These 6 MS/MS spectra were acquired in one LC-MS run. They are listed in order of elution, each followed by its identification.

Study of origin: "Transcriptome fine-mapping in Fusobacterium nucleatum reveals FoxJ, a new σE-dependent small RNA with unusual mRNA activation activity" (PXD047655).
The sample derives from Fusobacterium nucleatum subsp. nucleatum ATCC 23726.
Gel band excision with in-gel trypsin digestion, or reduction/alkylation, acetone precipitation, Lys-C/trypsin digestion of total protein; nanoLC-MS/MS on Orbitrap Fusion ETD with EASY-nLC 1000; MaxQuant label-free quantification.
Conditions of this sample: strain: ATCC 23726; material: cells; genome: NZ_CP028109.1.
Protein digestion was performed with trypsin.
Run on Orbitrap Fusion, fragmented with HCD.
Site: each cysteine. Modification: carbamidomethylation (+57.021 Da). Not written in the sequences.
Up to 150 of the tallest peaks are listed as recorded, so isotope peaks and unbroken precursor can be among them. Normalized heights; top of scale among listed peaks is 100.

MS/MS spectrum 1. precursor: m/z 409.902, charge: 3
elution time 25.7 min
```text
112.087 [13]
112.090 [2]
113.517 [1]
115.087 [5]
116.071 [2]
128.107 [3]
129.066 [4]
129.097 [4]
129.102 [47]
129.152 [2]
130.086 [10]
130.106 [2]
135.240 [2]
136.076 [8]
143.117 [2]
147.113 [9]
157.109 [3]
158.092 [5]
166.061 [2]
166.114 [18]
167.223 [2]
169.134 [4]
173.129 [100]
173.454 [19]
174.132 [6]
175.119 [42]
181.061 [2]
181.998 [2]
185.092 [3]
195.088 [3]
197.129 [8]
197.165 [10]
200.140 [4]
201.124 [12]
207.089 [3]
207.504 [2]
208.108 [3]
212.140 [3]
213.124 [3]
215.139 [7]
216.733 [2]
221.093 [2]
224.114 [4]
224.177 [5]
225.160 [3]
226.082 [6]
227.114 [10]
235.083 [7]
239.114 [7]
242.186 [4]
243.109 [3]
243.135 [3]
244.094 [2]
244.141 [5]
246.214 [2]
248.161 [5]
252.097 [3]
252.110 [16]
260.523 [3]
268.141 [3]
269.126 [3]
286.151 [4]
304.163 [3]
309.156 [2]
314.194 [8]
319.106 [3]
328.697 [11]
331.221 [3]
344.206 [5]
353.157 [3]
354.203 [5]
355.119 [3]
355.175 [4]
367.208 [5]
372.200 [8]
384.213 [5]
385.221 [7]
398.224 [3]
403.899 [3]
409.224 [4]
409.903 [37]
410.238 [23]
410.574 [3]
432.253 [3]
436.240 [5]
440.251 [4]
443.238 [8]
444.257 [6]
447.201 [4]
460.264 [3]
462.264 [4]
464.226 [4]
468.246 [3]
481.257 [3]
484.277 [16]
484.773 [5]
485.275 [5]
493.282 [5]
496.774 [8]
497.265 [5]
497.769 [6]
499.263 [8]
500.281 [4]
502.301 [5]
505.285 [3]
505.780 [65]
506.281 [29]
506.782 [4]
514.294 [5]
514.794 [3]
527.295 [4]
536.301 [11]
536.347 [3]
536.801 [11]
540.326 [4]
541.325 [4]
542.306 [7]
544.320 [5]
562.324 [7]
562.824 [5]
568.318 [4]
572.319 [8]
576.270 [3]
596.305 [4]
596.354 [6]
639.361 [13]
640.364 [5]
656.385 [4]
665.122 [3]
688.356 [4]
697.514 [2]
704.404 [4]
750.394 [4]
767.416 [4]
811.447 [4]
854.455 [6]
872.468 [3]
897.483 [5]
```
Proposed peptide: SLSRQPVERR
Conf.: 99%
Chemical formula: C50H90N20O16
Monoisotopic mass: 1226.6844 Da
Intensity explained: 54%
Organism: Fusobacterium nucleatum
Assigned peaks:
a2 173.13
y8-NH3 2+ 505.78
y1 175.12
p 3+ 409.90
y8-NH3 2+ 13C 506.28
p 3+ 13C 410.24
y2 2+ 166.11
y5-NH3 639.36
imm. R-NH3 112.09
b2 201.12
y5 2+ 328.70
y3-NH3 443.24
int. SRQ 372.20
int. PV 197.13
y2-NH3 314.19
b5 572.32
y9-NH3 2+ 562.32
int. VER 385.22
y4-NH3 542.31
b4 444.26
a2 13C 174.13
y5-NH3 13C 640.36
y1-NH3 158.09
int. SR 244.14
y8 2+ 514.29
b8 897.48
a5 544.32
y6-NH3 2+ 384.21
y9-NH3 2+ 13C 562.82
int. VER-H2O 367.21
y7-NH3 2+ 462.26
y6-NH3 767.42
int. PV-CO 169.13
y4-H2O 541.33
y5 656.39
int. ER 286.15
b9 2+ 527.30
y8-NH3 2+ 13C2 506.78
p 3+ 13C2 410.57
y1-H2O 157.11
y8 2+ 13C 514.79
p-H2O 3+ 403.90
y3 460.26
int. ER-H2O 268.14
y8-H2O 2+ 505.29
y2 331.22

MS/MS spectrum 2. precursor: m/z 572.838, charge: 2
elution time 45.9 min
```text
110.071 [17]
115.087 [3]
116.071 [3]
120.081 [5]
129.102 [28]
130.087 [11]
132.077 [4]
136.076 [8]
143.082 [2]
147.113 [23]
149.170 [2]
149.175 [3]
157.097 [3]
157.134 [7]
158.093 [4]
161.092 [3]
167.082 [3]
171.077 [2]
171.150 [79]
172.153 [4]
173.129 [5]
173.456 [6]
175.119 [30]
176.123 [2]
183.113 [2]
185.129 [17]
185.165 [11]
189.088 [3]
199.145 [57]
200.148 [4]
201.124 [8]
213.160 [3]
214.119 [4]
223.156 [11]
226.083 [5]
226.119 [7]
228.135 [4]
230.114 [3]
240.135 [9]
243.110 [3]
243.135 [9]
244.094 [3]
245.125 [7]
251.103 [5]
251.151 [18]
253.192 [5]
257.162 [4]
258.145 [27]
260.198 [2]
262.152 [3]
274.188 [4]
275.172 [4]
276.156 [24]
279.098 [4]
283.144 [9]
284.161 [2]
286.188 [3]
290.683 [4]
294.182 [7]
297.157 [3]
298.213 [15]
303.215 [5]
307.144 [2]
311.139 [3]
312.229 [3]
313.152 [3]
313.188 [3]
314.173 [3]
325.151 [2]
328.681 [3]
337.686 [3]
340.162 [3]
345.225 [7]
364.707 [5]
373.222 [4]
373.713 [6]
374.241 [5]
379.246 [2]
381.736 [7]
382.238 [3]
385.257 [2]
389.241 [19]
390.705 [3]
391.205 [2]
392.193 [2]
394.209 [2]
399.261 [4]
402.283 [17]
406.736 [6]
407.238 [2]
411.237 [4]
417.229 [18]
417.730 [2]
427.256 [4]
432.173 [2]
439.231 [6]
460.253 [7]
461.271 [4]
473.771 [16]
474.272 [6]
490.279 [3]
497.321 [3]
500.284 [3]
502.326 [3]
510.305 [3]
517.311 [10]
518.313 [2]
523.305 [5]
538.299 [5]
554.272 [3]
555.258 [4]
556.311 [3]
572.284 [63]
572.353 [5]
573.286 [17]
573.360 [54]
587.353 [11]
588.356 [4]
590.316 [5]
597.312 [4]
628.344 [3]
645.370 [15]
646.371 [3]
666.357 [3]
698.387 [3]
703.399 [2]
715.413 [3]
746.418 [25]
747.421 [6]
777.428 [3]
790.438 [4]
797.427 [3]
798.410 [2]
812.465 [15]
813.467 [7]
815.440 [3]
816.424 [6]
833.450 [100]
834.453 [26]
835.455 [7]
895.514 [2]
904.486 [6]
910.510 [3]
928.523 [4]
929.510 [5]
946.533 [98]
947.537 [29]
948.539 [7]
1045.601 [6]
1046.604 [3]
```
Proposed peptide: VVISTQDVKR
Conf.: 99%
Chemical formula: C49H89N15O16
Monoisotopic mass: 1143.6612 Da
Intensity explained: 49%
Organism: Fusobacterium nucleatum
Assigned peaks:
y7 833.45
y8 946.53
a2 171.15
b2 199.15
y1 175.12
y8 13C 947.54
y7 13C 834.45
y6 746.42
y7 2+ 417.23
y3 402.28
y8 2+ 473.77
y5 645.37
int. VI-CO 185.17
y4 517.31
int. IS 201.12
y7 13C2 835.46
y8 13C2 948.54
y9 1045.60
y6 13C 747.42
y7-NH3 816.42
y6 2+ 373.71
y8 2+ 13C 474.27
y8-NH3 929.51
y9 2+ 523.31
y2 303.22
int. IS-CO 173.13
y6-H2O 2+ 364.71
y8-H2O 928.52
b4 399.26
y1-NH3 158.09
a2 13C 172.15
b2 13C 200.15
int. VI 213.16
b3 312.23
y7-H2O 815.44
int. ST 189.09
y5 13C 646.37
y5-NH3 628.34
y2-NH3 286.19
y9 13C 1046.60
int. ST-CO 161.09
int. QD 244.09
int. TQ 230.11
y4-NH3 500.28
y1 13C 176.12
y7 2+ 13C 417.73
int. ST-H2O 171.08
y3-NH3 385.26
int. IS-H2O 183.11
y4 13C 518.31
int. STQD 432.17

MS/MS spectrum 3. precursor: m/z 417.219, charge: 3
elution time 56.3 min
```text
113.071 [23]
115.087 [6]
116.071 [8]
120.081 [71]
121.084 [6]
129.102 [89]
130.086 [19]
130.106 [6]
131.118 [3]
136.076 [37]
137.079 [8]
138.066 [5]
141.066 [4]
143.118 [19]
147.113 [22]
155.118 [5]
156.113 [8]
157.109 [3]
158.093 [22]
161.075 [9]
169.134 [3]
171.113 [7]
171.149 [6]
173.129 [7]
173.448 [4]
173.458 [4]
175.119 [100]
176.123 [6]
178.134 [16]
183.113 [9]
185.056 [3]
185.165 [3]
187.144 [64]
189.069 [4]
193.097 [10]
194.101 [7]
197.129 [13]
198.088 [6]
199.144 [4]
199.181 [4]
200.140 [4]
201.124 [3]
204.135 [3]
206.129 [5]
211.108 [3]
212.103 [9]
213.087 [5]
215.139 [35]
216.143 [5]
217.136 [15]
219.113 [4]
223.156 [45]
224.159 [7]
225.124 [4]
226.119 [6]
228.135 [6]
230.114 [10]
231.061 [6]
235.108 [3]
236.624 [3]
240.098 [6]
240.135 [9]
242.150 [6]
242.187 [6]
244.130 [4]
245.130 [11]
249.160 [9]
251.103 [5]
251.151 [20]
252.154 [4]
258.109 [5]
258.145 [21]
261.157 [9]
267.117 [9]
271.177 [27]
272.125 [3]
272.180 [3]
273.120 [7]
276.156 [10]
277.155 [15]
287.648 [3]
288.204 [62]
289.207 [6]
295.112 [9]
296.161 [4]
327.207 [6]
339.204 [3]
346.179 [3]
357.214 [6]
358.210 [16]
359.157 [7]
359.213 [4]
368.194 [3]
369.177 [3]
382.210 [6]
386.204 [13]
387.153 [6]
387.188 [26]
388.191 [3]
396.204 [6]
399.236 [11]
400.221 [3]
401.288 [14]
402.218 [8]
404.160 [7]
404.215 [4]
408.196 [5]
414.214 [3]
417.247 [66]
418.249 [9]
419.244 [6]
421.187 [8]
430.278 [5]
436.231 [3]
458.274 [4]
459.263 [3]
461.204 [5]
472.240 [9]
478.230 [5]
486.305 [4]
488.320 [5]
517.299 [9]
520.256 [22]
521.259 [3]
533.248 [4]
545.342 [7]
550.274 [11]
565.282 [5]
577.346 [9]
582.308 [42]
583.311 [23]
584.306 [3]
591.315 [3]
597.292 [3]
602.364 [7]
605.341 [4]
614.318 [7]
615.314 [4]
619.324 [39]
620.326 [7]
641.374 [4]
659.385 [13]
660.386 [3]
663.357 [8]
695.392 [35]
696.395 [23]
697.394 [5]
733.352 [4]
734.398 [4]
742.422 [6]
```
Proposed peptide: LKDDFNLQEK
Conf.: 99%
Chemical formula: C55H88N14O19
Monoisotopic mass: 1248.6350 Da
Intensity explained: 19%
Organism: Fusobacterium nucleatum
Assigned peaks:
y1-H2O 129.10
imm. F 120.08
y3-NH3 387.19
y1 147.11
y2-H2O 258.15
y1-NH3 130.09
y3-H2O 386.20
y2 276.16
b4 472.24
y4 517.30
y5-NH3 614.32
y1-H2O 13C 130.11
imm. F 13C 121.08
b3 357.21
b2 242.19
b6 733.35
y3 404.22
y3-NH3 13C 388.19
b3-H2O 339.20
b4 2+ 236.62

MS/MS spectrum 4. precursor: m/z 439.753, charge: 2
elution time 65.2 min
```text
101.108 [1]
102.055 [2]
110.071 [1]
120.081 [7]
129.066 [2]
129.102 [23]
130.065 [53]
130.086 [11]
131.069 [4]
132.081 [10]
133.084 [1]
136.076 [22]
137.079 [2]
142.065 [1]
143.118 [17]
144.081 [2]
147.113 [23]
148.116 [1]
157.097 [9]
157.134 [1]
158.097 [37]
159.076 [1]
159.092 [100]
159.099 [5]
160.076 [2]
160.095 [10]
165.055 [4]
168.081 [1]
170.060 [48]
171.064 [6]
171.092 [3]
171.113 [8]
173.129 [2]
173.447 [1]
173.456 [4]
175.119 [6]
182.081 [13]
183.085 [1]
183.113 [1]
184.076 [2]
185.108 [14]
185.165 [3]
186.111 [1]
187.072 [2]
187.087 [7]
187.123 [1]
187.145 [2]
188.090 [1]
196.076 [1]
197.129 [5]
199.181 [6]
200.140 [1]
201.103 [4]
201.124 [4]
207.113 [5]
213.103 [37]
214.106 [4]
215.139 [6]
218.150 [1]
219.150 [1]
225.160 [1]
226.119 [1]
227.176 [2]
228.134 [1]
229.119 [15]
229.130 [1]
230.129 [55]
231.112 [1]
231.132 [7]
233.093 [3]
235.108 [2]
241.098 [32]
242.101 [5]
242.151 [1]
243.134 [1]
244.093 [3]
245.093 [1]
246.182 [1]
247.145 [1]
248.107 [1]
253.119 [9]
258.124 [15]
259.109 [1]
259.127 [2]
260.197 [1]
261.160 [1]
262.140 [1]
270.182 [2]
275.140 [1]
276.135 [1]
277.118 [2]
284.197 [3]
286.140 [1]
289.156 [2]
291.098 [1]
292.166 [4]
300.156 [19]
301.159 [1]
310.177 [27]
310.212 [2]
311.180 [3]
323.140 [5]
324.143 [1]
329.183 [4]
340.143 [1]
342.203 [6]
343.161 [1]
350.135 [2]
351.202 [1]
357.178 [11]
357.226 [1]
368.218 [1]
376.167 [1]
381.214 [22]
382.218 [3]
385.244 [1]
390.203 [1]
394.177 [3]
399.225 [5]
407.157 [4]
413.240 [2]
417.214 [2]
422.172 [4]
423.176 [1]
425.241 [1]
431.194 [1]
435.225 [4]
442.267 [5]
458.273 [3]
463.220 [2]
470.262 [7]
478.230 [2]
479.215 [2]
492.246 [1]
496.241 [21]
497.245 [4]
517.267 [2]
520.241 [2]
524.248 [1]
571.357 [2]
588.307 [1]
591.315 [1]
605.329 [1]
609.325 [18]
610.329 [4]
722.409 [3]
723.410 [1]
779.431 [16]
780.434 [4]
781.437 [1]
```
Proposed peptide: VGIIDAYK
Conf.: 99%
Chemical formula: C41H67N9O12
Monoisotopic mass: 877.4909 Da
Intensity explained: 28%
Organism: Fusobacterium nucleatum
Assigned peaks:
y2 310.18
y1 147.11
a2 129.10
imm. Y 136.08
y3 381.21
y4 496.24
int. IDA 300.16
y5 609.33
y7 779.43
y1-NH3 130.09
b2 157.10
int. IID 342.20
int. GIID 399.23
y7 13C 780.43
y2-H2O 292.17
y4 13C 497.25
y5 13C 610.33
y6 722.41
y3 13C 382.22
y2 13C 311.18
int. GII 284.20
int. IIDA 413.24
int. DAY 350.14
b3 270.18
y4-H2O 478.23
y4-NH3 479.22
int. IDAY 463.22
imm. Y 13C 137.08
int. IDA 13C 301.16
y6 13C 723.41
y7 13C2 781.44
y1 13C 148.12
y5-H2O 591.32
imm. K 101.11

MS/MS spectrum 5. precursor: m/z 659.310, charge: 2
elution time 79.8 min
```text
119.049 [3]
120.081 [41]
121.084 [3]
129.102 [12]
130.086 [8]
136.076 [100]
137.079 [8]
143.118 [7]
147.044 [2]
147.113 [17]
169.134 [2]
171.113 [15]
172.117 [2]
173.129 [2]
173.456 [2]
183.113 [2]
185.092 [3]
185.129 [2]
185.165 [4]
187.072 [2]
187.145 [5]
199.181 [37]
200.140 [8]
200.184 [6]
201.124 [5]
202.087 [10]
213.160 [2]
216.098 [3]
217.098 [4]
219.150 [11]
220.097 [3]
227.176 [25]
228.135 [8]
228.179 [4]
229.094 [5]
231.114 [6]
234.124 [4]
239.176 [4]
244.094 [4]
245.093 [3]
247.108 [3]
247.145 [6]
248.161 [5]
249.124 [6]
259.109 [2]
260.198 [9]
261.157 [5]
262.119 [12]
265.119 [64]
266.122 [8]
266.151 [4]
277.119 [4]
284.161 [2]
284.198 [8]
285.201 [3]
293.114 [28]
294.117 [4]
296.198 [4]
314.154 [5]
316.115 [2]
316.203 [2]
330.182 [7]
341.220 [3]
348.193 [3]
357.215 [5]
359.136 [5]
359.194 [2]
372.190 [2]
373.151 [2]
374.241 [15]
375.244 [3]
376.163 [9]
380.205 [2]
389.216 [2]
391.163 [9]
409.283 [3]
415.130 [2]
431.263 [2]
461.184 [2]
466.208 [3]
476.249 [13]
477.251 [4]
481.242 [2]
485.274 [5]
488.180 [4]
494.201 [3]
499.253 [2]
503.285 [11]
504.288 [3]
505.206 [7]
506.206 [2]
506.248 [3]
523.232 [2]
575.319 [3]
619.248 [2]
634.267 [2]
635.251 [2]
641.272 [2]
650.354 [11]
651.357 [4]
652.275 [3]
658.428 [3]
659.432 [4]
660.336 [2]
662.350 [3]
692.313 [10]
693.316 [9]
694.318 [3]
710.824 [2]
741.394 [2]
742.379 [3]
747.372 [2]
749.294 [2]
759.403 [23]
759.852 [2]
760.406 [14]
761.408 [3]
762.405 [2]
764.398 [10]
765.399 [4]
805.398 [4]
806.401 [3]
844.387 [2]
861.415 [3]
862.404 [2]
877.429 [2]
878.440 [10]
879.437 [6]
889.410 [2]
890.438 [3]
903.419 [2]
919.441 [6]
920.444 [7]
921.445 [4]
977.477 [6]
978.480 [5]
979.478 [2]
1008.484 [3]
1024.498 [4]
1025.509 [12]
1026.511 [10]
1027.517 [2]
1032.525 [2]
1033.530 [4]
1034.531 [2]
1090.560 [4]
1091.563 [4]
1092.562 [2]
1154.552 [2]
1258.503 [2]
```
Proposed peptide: YEFNNFENIK
Conf.: 99%
Chemical formula: C61H84N14O19
Monoisotopic mass: 1316.6037 Da
Intensity explained: 52%
Organism: Fusobacterium nucleatum
Assigned peaks:
imm. Y 136.08
a2 265.12
imm. F 120.08
b2 293.11
y1 147.11
y3 374.24
int. FN 262.12
y1-H2O 129.10
y8 1025.51
y4 503.29
y5 650.35
y7 878.44
y8 13C 1026.51
y6 764.40
int. EFN 391.16
int. FNN 376.16
y2 260.20
y1-NH3 130.09
int. NI-CO 200.14
imm. Y 13C 137.08
int. NI 228.14
a2 13C 266.12
int. EFNN 505.21
y7 13C 879.44
int. EF-CO 249.12
y3-NH3 357.22
y4-H2O 485.27
int. NN 229.09
int. EF 277.12
int. FN-CO 234.12
y5 13C 651.36
y6 13C 765.40
b2 13C 294.12
int. EN 244.09
y7-NH3 861.42
int. EN-CO 216.10
imm. F 13C 121.08
y8-NH3 1008.48
y3 13C 375.24
y4 13C 504.29
int. EFNN 13C 506.21
int. FNNF 523.23
y6-NH3 747.37
int. EF-H2O 259.11
int. EFN-H2O 373.15
y8 13C2 1027.52
y9 1154.55
Probable second peptide in the scan: IIISMPSVSQNK, 2+, precursor 658.87. Ions: b2 227.18, y2 261.16, y3 389.22, y4 476.25, y5 575.32, y6 662.35, y7 759.40, y8 890.44, y9 977.48, y10 1090.56

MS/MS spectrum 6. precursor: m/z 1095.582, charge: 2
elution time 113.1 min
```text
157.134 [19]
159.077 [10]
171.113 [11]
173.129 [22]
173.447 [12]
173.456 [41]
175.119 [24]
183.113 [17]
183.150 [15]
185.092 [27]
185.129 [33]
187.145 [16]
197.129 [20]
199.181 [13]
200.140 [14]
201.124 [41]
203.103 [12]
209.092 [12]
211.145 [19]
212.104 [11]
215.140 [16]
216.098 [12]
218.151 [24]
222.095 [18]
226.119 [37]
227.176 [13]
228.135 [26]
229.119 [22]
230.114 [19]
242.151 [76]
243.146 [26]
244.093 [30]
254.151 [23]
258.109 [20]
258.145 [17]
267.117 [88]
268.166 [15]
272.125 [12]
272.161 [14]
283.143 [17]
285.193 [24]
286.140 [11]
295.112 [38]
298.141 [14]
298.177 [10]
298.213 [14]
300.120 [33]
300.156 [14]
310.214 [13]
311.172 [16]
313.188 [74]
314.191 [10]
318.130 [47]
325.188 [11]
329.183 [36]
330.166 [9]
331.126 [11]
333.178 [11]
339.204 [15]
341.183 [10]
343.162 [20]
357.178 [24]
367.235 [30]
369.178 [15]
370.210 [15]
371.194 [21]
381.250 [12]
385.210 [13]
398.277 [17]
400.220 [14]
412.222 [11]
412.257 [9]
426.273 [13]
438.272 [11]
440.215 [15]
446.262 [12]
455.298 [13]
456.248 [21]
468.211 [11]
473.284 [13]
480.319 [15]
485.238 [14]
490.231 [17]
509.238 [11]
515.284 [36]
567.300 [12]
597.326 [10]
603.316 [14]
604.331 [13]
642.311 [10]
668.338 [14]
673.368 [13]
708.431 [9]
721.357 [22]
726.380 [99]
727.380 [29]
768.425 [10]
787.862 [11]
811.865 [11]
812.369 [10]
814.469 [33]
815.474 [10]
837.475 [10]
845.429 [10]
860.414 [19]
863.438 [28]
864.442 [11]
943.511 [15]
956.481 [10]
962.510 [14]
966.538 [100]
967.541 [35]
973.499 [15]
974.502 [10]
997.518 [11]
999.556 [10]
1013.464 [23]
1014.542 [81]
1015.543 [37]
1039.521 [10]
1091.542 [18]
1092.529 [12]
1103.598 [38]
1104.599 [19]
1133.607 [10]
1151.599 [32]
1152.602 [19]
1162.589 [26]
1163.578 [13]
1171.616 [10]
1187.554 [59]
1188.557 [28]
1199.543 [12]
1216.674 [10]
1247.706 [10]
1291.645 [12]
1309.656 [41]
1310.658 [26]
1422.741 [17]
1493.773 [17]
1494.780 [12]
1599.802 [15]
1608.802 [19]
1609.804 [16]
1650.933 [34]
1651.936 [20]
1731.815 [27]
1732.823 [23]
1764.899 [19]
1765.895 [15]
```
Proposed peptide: AGLAIGVDAIFAEVHPNPAEAK
Conf.: 99%
Chemical formula: C99H156N26O30
Monoisotopic mass: 2189.1481 Da
Intensity explained: 31%
Organism: Fusobacterium nucleatum
Assigned peaks:
y7 726.38
b3 242.15
b4 313.19
y12 1309.66
y2-NH3 201.12
y5 515.28
y3-H2O 329.18
y7 13C 727.38
y8 863.44
y11 1162.59
y12 13C 1310.66
y2 218.15
a4 285.19
int. GVDA 343.16
y17 1764.90
y15 1608.80
y10 1091.54
y14 1493.77
int. NPA 283.14
y13 1422.74
a5 398.28
y15 13C 1609.80
y17 13C 1765.90
int. PAEA 369.18
int. LAI 298.21
y9 962.51
int. PAE 298.14
int. DAI 300.16
y2-H2O 200.14
y4-H2O 400.22
int. IGVD 385.21
b5 426.27
y12-H2O 1291.65
y14 13C 1494.78
int. GVD 272.13
y8 13C 864.44
int. VDA 286.14
int. PNPAE 509.24
y8-H2O 845.43
b9 768.43
b4 13C 314.19
y3-NH3 330.17